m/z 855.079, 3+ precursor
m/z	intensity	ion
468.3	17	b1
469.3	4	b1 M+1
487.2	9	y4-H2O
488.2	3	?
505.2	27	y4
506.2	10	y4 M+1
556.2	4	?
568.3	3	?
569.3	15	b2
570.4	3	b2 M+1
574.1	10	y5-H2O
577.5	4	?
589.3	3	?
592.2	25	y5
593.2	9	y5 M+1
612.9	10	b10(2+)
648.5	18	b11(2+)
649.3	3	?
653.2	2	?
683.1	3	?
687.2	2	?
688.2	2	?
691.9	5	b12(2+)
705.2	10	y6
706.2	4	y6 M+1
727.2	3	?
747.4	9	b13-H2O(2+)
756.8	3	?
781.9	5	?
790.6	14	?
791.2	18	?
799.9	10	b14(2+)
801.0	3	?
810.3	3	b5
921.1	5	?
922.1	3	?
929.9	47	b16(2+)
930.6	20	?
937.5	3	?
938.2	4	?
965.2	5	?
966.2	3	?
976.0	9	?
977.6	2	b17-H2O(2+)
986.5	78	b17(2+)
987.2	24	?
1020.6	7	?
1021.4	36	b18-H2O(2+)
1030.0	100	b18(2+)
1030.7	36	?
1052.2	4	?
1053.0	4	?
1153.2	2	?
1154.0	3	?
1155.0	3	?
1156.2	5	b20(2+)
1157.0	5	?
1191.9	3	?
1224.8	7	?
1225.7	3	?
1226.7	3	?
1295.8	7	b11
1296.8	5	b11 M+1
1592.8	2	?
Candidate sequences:
- [+304.2054]-YTPSGQSGAAASESLFISN[+0.9840]HAY - probable, 95%
Modifications: an iTRAQ 8-plex tag on the N-terminus and deamidation on N19
Chemical formula: C106[13C]7H167N28[15N]O39
Backbone bonds with an ion: 11 of 21
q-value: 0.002
Precursor neutral mass: 2562.215 Da
Order taken from the database: P3-G5, Q6-A10, E13-S14, L15-F16, N19-H20, A21-Y22

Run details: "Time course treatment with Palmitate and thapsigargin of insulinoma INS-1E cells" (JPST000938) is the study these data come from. This one is from Rattus rattus. The sample: material: INS-1E insulinoma cells; strain: INS-1E. Peptides were generated by digestion with trypsin. MS2 spectra: CID, acquired on LTQ Orbitrap Velos. Expect fragment mass errors of up to 0.5 m/z.